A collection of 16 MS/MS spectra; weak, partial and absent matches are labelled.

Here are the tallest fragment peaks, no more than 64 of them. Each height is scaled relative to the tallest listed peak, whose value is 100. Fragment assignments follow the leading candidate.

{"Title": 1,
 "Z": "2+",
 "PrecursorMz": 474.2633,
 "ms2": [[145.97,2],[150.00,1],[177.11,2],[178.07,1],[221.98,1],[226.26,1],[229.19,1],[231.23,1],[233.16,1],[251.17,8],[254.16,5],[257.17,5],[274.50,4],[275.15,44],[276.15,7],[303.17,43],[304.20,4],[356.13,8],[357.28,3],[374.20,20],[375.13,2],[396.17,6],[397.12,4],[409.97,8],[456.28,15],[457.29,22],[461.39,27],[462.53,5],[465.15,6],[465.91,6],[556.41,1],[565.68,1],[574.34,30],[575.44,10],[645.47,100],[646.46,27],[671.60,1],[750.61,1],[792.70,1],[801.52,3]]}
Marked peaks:
  461.39 y4+
  645.47 y6+ +AL
  303.17 b2+ +(+26)-EF
  801.52 b7+
  356.13 b3-H2O+
  275.15 a2+
  374.20 b3+ or y3+
  574.34 y5+ or b5+
  462.53 y4+ 13C
  646.46 y6+ 13C
Hits: {"(+26)-EFALSNLK": "90%"}
Explained intensity: 70%

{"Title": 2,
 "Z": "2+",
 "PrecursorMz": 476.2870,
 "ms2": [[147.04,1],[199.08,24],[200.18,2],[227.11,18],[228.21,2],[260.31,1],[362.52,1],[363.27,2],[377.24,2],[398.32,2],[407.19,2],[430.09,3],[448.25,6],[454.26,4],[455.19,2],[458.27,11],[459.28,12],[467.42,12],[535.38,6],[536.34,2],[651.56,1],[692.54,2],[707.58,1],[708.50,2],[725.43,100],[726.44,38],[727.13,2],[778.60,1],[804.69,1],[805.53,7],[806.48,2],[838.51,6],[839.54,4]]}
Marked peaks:
  260.31 y2+ +IK
  407.19 y3+ +F
  535.38 y4+ +Q
  725.43 y5+ +W(kyn)
  363.27 y5++
  838.51 y6+ +I
  227.11 b2+ +II
  805.53 b6+
  708.50 y5-NH3+
  199.08 a2+
  467.42 p-H2O++
  536.34 y4+ 13C
  726.44 y5+ 13C
  806.48 b6+ 13C
  839.54 y6+ 13C
Hits: {"IIW(kyn)QFIK": "90%"}
Explained intensity: 80%

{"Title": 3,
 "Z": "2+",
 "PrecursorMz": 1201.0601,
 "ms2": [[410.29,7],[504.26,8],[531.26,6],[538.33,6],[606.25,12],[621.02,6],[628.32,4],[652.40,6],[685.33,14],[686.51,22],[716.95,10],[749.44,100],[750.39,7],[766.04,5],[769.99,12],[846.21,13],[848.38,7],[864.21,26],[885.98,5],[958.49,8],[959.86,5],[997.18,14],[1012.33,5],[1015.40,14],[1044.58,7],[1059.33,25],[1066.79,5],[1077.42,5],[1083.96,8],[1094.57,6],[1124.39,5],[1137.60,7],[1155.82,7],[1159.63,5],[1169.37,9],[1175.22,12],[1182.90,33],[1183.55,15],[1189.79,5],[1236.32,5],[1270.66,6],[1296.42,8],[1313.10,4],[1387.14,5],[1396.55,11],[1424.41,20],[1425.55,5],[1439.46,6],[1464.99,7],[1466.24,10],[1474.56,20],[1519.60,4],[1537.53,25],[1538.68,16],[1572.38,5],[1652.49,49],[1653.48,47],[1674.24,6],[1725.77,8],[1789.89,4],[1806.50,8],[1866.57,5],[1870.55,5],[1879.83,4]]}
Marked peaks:
  749.44 y7+
  864.21 y8+ +D
  1124.39 y10+ +FL
  1094.57 y19++
  410.29 b4+
  1424.41 b12+
  1537.53 b13+ +L
  1652.49 b14+ +D
  1806.50 b16+ +PG
  846.21 y8-H2O+
  1236.32 y11-NH3+
  685.33 b6-NH3+
  1519.60 b13-H2O+
  1396.55 a12+
  750.39 y7+ 13C
  1425.55 b12+ 13C
  1538.68 b13+ 13C
  1653.48 b14+ 13C
Hits: {"VNPVEYSIVM(ox)EFLDPGGPM(diox)MK": "30%", "VNPVEYSIVM(ox)EFLDPGGPMM(diox)K": "30%"}
Same sequence; the site is what is uncertain.

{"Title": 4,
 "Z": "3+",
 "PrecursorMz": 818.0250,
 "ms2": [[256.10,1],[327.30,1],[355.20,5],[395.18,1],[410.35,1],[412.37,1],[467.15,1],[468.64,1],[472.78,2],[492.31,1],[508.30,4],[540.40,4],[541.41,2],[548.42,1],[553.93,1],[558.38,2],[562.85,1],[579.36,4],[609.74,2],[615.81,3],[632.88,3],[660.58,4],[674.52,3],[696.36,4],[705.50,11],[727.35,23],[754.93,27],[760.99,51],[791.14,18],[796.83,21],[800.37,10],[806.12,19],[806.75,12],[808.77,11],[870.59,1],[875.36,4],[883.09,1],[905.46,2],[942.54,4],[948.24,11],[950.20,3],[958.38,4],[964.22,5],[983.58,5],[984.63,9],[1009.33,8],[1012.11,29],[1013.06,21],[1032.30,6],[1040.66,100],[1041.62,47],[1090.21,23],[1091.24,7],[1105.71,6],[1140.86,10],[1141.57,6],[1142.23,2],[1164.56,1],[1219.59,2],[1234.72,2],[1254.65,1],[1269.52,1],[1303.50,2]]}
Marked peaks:
  508.30 y4+
  696.36 y6+ +ST
  942.54 y8+ +DM
  1105.71 y9+ +Y
  948.24 y16++
  983.58 y17++ +A
  1012.11 y18++ +G
  1040.66 y19++ +G
  1090.21 y20++ +V
  727.35 y20+++
  1140.86 y21++ +T
  760.99 y21+++
  1234.72 b13+
  674.52 b14++ +I
  754.93 y21-H2O+++
  355.20 b4-H2O+
Hits: {"TATVGGAMM(diox)GSTHIYDMSTVM(ox)SR": "45%", "TATVGGAM(diox)MGSTHIYDMSTVM(ox)SR": "35%", "TATVGGAMM(diox)GSTHIYDM(ox)STVMSR": "5%"}
Same sequence; the site is what is uncertain.

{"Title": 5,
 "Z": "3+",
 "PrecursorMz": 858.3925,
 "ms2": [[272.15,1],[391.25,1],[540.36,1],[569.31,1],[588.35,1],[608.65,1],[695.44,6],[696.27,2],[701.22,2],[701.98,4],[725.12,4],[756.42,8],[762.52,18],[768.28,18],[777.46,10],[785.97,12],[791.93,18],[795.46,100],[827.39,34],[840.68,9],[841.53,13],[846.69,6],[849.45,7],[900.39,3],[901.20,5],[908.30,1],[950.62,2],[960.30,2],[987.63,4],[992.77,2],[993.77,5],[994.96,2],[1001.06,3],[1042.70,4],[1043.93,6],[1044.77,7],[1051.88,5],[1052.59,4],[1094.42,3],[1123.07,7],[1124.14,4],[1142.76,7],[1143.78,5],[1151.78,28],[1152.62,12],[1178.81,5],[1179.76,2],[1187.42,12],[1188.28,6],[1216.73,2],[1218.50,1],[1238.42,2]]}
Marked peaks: none
Hits: no reliable match

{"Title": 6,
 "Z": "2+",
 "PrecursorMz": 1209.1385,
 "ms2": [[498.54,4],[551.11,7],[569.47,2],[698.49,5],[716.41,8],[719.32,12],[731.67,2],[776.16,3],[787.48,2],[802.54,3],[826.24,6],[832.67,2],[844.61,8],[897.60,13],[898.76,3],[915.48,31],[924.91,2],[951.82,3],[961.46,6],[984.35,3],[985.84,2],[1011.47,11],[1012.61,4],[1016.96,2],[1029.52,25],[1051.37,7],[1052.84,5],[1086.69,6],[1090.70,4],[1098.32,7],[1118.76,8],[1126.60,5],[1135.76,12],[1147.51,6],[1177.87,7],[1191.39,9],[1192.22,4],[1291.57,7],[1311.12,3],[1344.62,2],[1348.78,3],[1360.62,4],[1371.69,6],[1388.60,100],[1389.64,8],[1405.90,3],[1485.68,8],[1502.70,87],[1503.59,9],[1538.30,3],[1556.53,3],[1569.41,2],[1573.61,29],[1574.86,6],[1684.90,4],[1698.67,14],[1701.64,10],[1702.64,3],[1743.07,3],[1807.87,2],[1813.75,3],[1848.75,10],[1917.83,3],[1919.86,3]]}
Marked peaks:
  719.32 y6+
  961.46 y8+ +EI
  1090.70 y9+ +E
  1291.57 y11+ +NS
  1388.60 y12+ +P
  1502.70 y13+ +N
  1573.61 y14+ +A
  787.48 y14++
  1701.64 y15+ +Q
  1848.75 y16+ +F
  924.91 y16++
  1919.86 y17+ +A
  1016.96 y18++ +L
  569.47 b6+
  716.41 b7+ +F
  844.61 b8+ +Q
  915.48 b9+ +A
  1029.52 b10+ +N
  1126.60 b11+ +P
  1698.67 b16+
  1371.69 y12-NH3+
  1485.68 y13-NH3+
  698.49 b7-H2O+
  897.60 b9-H2O+
  1011.47 b10-H2O+
  898.76 b9-H2O+ 13C
  1389.64 y12+ 13C
  1503.59 y13+ 13C
  1702.64 y15+ 13C
Hits: {"SILALAFQANPNSEEIW(diox)LAAVK": "85%"}
Explained intensity: 74%

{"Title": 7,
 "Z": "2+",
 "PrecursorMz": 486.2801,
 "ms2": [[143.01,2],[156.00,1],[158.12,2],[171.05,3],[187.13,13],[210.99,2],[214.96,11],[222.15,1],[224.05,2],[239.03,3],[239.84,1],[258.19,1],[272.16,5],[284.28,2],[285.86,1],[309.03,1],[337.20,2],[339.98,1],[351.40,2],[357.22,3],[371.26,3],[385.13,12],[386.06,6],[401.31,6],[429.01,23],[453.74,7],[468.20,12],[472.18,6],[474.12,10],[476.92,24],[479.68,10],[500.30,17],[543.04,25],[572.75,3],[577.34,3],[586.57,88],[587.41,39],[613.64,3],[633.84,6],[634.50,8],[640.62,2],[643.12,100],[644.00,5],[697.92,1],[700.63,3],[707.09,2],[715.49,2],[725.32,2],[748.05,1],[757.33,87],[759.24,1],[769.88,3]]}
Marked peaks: none
Hits: unassigned

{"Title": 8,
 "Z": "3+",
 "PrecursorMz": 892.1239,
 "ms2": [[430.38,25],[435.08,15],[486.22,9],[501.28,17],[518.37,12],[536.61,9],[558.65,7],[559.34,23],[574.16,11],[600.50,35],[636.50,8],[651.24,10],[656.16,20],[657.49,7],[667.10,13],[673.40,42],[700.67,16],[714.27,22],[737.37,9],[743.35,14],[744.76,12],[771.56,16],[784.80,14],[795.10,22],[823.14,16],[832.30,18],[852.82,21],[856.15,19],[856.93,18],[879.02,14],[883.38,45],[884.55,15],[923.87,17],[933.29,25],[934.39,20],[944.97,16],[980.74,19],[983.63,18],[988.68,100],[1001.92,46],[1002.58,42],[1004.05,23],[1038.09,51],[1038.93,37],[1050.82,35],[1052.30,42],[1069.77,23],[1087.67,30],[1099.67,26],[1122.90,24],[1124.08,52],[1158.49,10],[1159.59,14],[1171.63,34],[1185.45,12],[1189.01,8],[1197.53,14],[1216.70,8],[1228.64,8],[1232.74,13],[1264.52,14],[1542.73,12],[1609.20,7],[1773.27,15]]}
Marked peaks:
  430.38 y4+
  501.28 y5+ +A
  600.50 y6+ +V
  1069.77 y11+
  1001.92 y19++
  1050.82 y20++ +V
  1171.63 y22++ +QI
  673.40 b6+
  988.68 b18++
  1038.09 b19++ +V
  1087.67 b20++ +V
  1158.49 b22++ +AA
Hits: {"NAM(ox)QIVGFM(ox)DHEAESVLAVVAAVLK": "35%"}

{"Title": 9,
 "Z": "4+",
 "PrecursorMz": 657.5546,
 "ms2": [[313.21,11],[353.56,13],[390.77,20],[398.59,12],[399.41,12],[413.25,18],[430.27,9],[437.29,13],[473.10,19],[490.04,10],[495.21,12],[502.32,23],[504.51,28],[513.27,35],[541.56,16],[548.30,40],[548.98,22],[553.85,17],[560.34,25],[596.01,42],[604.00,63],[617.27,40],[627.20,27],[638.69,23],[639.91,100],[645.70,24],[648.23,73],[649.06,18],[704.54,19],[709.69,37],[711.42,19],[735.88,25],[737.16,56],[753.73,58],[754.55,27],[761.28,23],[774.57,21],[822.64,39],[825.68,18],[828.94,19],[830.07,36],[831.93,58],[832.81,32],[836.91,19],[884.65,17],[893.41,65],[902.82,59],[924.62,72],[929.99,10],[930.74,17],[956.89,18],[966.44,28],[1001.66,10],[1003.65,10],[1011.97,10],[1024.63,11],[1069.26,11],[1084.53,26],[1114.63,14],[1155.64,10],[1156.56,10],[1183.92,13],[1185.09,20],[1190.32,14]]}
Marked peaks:
  513.27 y4+
  560.34 y9++
  604.00 y10++ +S
  753.73 y13++ +DLA
  924.62 y16++ +WGV
  966.44 b8+
  711.42 b13++
  1001.66 b18++
  495.21 y4-H2O+
Hits: {"AEMDM(diox)VAWGVDLASVEQHINSHR": "20%", "AEM(diox)DMVAWGVDLASVEQHINSHR": "15%"}
Same sequence; the site is what is uncertain.

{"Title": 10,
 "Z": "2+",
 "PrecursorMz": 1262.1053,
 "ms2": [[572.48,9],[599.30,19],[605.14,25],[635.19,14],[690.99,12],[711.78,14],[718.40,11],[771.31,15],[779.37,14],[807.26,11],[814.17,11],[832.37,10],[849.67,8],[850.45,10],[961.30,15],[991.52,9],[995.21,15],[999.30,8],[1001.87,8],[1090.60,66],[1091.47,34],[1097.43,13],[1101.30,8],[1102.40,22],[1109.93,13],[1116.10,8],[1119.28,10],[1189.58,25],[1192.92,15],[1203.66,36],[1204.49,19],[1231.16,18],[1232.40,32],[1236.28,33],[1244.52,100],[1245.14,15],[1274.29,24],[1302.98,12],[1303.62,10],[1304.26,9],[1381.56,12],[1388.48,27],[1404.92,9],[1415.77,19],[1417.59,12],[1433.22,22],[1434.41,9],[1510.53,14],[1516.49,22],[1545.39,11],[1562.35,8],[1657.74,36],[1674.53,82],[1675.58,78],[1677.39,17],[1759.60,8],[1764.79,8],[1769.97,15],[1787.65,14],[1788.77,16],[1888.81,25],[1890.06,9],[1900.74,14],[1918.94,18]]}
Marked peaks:
  605.14 y5+
  718.40 y6+ +I
  961.30 y8+ +DQ
  1090.60 y9+ +E
  1203.66 y10+ +I
  1274.29 y11+ +A
  1516.49 y13+ +EI
  1674.53 y15+ +GT
  1888.81 y17+ +TL
  1001.87 y18++ +N
  1109.93 y20++ +TD
  635.19 b5+
  1562.35 b14+
  1677.39 b15+ +D
  1119.28 b10-NH3+
  1232.40 b11-NH3+
  1545.39 b14-NH3+
  1900.74 b17-H2O+
  1787.65 y16+ or b16-H2O+
  1091.47 y9+ 13C
  1204.49 y10+ 13C
  1675.58 y15+ 13C
Hits: {"W(kyn)NTDNTLGTEIAIEDQIC(cam)QGLK": "85%"}
Explained intensity: 46%

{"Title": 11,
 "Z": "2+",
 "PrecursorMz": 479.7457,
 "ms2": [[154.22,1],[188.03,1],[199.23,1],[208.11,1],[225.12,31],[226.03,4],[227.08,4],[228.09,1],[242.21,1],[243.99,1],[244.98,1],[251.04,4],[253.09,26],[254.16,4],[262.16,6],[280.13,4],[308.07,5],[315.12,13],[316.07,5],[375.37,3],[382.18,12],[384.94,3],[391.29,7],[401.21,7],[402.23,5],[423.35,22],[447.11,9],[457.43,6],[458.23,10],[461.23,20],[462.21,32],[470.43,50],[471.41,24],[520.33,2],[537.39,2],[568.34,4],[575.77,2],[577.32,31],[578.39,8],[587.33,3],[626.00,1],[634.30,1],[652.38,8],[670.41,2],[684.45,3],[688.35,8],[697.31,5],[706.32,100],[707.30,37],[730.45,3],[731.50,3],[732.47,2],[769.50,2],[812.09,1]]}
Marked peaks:
  262.16 y2+ +SR
  391.29 y3+ +E
  520.33 y4+ +E
  577.32 y5+ +G
  706.32 y6+ +E
  253.09 b2+ +(+26)-LL
  382.18 b3+ +E
  568.34 b5+ +GE
  697.31 b6+ +E
  688.35 y6-H2O+
  225.12 a2+
  470.43 p-H2O++
  578.39 y5+ 13C
  707.30 y6+ 13C
Hits: {"(+26)-LLEGEESR": "80%"}

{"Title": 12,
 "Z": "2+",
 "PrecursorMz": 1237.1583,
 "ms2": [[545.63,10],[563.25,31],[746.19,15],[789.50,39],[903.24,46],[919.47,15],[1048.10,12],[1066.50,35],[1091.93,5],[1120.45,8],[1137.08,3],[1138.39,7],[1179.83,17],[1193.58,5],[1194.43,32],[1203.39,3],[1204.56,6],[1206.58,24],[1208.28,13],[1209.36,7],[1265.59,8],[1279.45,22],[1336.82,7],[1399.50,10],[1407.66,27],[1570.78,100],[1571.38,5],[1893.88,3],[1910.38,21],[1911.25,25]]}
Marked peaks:
  563.25 y5+
  789.50 y7+ +PE
  903.24 y8+ +N
  1194.43 y10+ +QY
  1265.59 y11+ +A
  1336.82 y12+ +A
  1279.45 b14+
  1570.78 b16+ +QY
  919.47 b10-H2O+
  1893.88 b19-NH3+
  1066.50 y9+ or b11+
  1407.66 y13+ or b15+
Hits: {"(+26)-ILGGVISAISEAAAQYNPEPPPPR": "35%"}

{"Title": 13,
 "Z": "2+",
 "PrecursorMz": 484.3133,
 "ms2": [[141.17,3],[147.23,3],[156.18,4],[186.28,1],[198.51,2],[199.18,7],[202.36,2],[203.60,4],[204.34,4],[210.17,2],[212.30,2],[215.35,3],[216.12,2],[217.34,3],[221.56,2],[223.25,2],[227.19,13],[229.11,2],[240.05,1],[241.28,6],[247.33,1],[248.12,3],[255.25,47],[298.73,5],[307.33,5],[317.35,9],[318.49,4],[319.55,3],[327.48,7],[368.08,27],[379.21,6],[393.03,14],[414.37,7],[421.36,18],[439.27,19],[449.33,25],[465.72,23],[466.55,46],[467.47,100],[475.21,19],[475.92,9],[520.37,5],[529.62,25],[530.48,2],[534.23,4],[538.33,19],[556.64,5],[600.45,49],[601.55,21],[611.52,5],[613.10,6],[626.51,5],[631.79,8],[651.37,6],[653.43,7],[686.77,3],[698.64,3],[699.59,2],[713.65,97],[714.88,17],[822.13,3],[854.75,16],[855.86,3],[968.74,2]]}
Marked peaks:
  147.23 y1+ +K
  204.34 y2+ +G
  317.35 y3+ +L
  529.62 y5+ +VL
  600.45 y6+ +A
  713.65 y7+ +L
  255.25 b2+ +(+26)-ID
  368.08 b3+ +L
  439.27 b4+ +A
  538.33 b5+ +V
  651.37 b6+ +L
  421.36 b4-H2O+
  520.37 b5-H2O+
  227.19 a2+
  475.21 p-H2O++
  530.48 y5+ 13C
  601.55 y6+ 13C
Hits: {"(+26)-IDLAVLLGK": "80%"}

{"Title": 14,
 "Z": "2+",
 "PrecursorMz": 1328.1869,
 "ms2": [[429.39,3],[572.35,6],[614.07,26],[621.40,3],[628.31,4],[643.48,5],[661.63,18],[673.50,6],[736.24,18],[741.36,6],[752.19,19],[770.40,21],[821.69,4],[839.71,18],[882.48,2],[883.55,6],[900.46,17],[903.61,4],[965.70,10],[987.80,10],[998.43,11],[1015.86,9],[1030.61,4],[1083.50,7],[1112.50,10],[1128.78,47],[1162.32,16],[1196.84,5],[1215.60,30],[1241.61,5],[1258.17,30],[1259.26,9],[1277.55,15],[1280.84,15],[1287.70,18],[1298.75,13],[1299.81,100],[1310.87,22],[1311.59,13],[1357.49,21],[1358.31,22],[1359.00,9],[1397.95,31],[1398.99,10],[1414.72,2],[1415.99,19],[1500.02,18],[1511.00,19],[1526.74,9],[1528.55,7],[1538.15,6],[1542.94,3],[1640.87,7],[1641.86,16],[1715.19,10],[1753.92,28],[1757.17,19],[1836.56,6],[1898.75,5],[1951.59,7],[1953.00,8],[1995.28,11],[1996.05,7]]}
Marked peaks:
  572.35 y5+
  643.48 y6+ +A
  900.46 y8+ +EQ
  1128.78 y10+ +LD
  1241.61 y11+ +I
  1298.75 y12+ +G
  1397.95 y13+ +V
  1526.74 y14+ +E
  1953.00 y18+
  1357.49 b14+
  1414.72 b15+ +G
  1640.87 b17+ +IL
  882.48 y8-H2O+
  883.55 y8-NH3+
  614.07 b7-H2O+
  998.43 b11-H2O+ or y9-NH3+
  1358.31 b14+ 13C
  1398.99 y13+ 13C
Hits: {"(ac)-SMGGAVSAAELLEVGILDEQAVQGLR": "35%"}

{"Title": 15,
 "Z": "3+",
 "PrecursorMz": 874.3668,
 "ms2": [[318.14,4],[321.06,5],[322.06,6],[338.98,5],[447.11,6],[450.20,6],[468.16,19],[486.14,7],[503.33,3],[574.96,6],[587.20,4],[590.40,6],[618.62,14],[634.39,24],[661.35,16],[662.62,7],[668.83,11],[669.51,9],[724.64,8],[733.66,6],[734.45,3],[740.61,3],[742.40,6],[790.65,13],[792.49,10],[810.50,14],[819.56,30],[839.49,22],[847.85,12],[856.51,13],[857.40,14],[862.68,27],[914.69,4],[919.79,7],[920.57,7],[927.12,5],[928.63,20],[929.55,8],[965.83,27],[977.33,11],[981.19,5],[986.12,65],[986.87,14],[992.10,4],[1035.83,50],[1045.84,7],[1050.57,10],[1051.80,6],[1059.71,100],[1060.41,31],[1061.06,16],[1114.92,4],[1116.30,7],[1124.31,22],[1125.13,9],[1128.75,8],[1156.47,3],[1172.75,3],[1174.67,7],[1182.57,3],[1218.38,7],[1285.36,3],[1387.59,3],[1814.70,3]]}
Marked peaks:
  503.33 y5+
  590.40 y6+ +S
  661.35 y7+ +A
  574.96 y11++
  618.62 y12++ +S
  668.83 y13++ +T
  733.66 y14++ +E
  819.56 y16++ +GD
  928.63 y17++ +W(diox)
  986.12 y18++ +D
  1059.71 y19++ +F
  1124.31 y20++ +E
  1174.67 y21++ +T
  1156.47 b10+
  1285.36 b11+ +E
  981.19 b17++
  810.50 y16-H2O++
  1050.57 y19-H2O++
  1114.92 y20-H2O++
  1814.70 b16-NH3+
  790.65 y8+ or y15++
  977.33 y18-H2O++ or y18-NH3++
Hits: {"EGSTEFDW(diox)GDETSRDSEASSVAAR": "90%"}
Explained intensity: 46%

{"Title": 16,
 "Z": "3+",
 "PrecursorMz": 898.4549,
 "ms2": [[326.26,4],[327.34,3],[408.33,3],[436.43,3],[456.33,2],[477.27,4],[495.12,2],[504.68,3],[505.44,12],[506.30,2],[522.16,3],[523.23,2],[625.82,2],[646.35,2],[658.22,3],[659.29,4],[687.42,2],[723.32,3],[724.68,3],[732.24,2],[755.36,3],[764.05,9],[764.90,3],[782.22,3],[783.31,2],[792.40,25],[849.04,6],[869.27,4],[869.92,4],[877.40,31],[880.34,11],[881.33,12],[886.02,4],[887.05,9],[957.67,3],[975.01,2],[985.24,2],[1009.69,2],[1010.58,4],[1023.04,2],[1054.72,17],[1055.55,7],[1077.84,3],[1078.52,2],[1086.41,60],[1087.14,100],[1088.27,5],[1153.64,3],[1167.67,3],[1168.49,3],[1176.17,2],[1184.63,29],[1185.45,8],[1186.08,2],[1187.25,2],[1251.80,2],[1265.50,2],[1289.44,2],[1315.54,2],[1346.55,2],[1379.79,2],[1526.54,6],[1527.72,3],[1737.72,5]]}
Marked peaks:
  1526.54 y12+
  764.05 y12++
  1009.69 y17++
  1086.41 y19++ +PG
  1184.63 y21++ +PV
  326.26 b4+
  522.16 b6+ +PV
  957.67 b11+
  1054.72 b12+ +P
  1167.67 b13+ +L
  1379.79 b15+ +PD
  505.44 b6-NH3+
  659.29 b8-NH3+
  880.34 b18-H2O++ or b18-NH3++
  506.30 b6-NH3+ 13C
  1055.55 b12+ 13C
  1527.72 y12+ 13C
Hits: {"GPGNPVPGPLAPLPDYM(ox)SE(me)EKLQEK": "10%", "GPGNPVPGPLAPLPDYM(ox)SEE(me)KLQEK": "10%", "GPGNPVPGPLAPLPDYM(ox)SEEKLQE(me)K": "10%"}
Same sequence; the site is what is uncertain.

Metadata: Species sampled: Homo sapiens. Proteolysis: trypsin. Expect fragment mass errors of up to 0.5 m/z.